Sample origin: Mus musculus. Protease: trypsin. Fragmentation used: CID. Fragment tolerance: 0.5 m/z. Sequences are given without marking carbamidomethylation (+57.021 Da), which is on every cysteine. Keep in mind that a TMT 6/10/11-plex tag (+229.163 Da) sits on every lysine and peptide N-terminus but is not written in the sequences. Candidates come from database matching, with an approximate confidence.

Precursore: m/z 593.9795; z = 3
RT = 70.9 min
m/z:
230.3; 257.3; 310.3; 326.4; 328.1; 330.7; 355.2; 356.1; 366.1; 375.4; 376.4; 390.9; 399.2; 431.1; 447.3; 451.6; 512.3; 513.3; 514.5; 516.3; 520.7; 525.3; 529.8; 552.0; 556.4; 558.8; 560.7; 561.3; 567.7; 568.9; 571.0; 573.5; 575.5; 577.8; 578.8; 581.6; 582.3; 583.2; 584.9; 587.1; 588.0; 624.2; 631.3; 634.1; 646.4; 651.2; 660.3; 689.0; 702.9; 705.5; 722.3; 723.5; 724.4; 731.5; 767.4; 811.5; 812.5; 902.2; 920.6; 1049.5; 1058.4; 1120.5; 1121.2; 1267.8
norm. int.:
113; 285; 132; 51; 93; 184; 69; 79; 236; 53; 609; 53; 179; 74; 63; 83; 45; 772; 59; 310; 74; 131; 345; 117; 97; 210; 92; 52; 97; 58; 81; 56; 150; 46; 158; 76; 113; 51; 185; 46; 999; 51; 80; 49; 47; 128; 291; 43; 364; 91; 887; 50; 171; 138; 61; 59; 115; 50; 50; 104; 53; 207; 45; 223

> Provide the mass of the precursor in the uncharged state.
1778.917 Da, found by subtracting 1.00728 from the m/z and multiplying the difference by 3.

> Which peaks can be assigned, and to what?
{"376.4": "y1", "513.3": "y2", "257.3": "y2²⁺", "660.3": "y3", "330.7": "y3²⁺", "731.5": "y4", "431.1": "y5²⁺", "1058.4": "y7", "529.8": "y7²⁺", "651.2": "b3", "722.3": "b4", "920.6": "b6", "1049.5": "b7", "525.3": "b7²⁺", "1120.5": "b8", "560.7": "b8²⁺", "1267.8": "b9", "702.9": "b10²⁺", "556.4": "y8-H2O²⁺", "516.3": "b7-H2O²⁺", "552.0": "b8-H2O²⁺", "588.0": "precursor-H2O³⁺", "514.5": "y2 iso1", "723.5": "b4 iso1"}

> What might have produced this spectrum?
#1 CNFAPTEAFHK, 99%